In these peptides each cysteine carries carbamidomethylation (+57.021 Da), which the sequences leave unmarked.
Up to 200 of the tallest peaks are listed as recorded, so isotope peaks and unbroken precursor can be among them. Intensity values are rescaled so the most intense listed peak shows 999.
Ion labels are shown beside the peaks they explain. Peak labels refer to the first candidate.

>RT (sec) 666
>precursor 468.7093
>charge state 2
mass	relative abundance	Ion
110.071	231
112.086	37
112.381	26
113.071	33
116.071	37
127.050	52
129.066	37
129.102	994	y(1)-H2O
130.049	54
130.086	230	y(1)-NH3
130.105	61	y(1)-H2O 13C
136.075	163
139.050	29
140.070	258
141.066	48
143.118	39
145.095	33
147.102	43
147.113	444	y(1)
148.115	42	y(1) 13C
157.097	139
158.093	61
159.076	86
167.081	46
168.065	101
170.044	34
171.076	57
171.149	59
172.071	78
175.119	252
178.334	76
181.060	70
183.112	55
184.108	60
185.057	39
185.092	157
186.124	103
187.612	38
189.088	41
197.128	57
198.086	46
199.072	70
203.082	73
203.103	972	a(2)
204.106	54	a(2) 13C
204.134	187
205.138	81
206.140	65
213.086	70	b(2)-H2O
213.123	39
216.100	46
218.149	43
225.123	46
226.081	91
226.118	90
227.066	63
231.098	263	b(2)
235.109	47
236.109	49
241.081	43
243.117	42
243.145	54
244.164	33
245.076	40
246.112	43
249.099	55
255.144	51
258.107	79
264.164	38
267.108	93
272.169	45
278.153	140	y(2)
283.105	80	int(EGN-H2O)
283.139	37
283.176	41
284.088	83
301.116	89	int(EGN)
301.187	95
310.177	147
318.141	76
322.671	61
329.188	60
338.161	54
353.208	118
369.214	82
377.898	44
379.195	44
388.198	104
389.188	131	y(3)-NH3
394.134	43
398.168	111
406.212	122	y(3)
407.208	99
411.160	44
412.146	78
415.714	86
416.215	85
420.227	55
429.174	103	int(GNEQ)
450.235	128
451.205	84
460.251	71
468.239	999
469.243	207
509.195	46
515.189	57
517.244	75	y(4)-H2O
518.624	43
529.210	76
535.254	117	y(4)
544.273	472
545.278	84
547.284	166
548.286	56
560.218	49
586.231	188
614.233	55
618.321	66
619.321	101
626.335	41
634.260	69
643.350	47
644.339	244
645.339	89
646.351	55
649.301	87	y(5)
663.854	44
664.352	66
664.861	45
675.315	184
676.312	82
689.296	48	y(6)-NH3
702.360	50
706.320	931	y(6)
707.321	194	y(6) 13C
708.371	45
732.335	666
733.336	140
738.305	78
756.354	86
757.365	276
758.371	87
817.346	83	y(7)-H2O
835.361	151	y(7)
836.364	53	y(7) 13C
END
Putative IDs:
  TEGNEQMK - 99%
Molecular formula: C36H61N11O16S
Theoretical neutral mass: 935.4018 Da
Precursor mass error: +2.3 ppm
Intensity explained: 33%
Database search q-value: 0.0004
Protein's organism: Homo sapiens
Precursor neutral mass: 935.404 Da

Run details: The origin of the sample is Homo sapiens. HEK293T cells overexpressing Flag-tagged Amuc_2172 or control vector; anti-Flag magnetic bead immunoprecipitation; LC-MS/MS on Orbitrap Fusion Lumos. Sample conditions: strain: HEK293T; material: cells; genotype: overexpression of Flag-tagged Amuc_2172; treatment: bait: Flag-Amuc_2172; extract: anti-Flag immunoprecipitation. The proteins had been digested by trypsin. Measured on Orbitrap Fusion Lumos (HCD).